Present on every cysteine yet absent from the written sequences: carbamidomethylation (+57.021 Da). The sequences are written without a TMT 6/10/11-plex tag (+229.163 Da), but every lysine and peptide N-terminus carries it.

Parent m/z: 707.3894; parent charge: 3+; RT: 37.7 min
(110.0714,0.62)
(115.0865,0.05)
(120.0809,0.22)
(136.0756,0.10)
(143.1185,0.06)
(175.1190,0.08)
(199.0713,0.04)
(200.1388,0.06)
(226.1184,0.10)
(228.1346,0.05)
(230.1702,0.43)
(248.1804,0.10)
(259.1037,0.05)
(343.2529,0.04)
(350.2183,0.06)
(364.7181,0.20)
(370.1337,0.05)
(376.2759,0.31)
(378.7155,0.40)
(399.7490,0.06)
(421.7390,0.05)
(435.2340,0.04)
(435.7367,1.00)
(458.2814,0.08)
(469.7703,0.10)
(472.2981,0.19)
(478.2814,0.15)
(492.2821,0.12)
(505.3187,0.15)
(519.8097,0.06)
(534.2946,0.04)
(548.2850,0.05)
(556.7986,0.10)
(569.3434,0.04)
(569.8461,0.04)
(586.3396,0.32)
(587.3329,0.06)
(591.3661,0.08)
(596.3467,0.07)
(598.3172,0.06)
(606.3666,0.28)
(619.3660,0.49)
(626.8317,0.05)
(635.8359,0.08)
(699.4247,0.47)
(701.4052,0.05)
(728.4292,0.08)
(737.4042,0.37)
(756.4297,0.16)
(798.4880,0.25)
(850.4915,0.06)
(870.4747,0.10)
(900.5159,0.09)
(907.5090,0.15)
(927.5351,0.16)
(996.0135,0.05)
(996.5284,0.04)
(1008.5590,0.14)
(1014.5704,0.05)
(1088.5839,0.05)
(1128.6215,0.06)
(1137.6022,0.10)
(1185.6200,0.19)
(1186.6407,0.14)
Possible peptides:
* LEFHNIETGIMTEK (0.99)
Mods: only the fixed ones; Calculated mass: 2119.1389 Da; Precursor error: +3.5 ppm; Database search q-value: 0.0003; Source protein: Neurexin-3 (NRXN3, Q9Y4C0); Organism: Homo sapiens; Order not shown by the fragments: none
Assigned peaks: 110.0714 -> imm H | 120.0809 -> imm F | 200.1388 -> int. NI-CO | 228.1346 -> int. NI | 230.1702 -> whole tag | 343.2529 -> b1 | 376.2759 -> y1 | 378.7155 -> b4^2 | 435.7367 -> b5^2 | 472.2981 -> b2 | 492.2821 -> b6^2 | 505.3187 -> y2 | 548.2850 -> b7-NH3^2 | 556.7986 -> b7^2 | 591.3661 -> a3 | 598.3172 -> b8-H2O^2 | 606.3666 -> y3 | 619.3660 -> b3 | 626.8317 -> b9-H2O^2 | 635.8359 -> b9^2 | 728.4292 -> a4 | 737.4042 -> y4 | 756.4297 -> b4 | 850.4915 -> y5 | 870.4747 -> b5 | 907.5090 -> y6 | 1008.5590 -> y7 | 1137.6022 -> y8

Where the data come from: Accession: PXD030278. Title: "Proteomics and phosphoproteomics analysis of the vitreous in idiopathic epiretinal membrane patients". Derived from Homo sapiens. Conditions of this sample: material: vitreous humor. The digesting enzyme was trypsin. Spectra were recorded on Orbitrap Exploris 480 using HCD fragmentation.